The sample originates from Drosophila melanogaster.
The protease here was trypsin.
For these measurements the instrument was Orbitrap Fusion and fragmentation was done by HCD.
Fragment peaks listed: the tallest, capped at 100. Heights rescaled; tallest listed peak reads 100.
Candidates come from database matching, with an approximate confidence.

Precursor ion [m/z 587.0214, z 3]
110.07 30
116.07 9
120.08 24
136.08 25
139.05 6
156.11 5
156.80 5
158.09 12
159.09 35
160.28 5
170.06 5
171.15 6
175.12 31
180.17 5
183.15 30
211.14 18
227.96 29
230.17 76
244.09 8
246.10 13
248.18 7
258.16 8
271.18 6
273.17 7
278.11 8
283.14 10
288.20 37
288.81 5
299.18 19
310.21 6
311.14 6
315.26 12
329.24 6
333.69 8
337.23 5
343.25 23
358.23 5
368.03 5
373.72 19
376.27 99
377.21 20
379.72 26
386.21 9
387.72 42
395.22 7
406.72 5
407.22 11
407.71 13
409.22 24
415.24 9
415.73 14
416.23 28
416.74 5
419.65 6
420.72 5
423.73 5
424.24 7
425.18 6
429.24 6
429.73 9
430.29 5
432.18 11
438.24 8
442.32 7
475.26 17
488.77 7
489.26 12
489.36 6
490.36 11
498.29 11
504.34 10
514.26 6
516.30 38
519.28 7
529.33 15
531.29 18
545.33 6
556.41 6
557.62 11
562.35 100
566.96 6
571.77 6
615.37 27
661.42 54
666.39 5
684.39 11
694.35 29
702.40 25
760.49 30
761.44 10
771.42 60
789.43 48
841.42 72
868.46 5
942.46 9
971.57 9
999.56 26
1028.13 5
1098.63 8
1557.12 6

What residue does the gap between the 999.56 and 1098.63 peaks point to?
The two peaks differ by 99.07; this matches valine (V), residue mass 99.07.

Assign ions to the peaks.
562.35: y2, 376.27: y1, 230.17: whole tag, 771.42: b6-18, 661.42: y3, 789.43: b6, 516.30: b3, 159.09: W immonium, 760.49: y4, 615.37: b4, 999.56: b8, 702.40: b5, 529.33: y7^2, 684.39: b5-18, 498.29: b3-18, 761.44: a6, 971.57: a8, 1098.63: b9, 273.17: y2-17^2, 310.21: int PIV, 545.33: y2-17, 868.46: b7-18, 358.23: b1

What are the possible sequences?
[+229.1629]-QGTVSSPIVVWK[+229.1629]
Conf.: almost certain, 99%

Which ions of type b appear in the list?
b1, b3, b4, b5, b6, b8 and b9.

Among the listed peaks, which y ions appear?
y1, y2, y3, y4 and y7.

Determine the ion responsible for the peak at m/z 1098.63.
m/z 1098.63 is b9: the first 9 residues (QGTVSSPIV), charge 1+.

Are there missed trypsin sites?
It has none.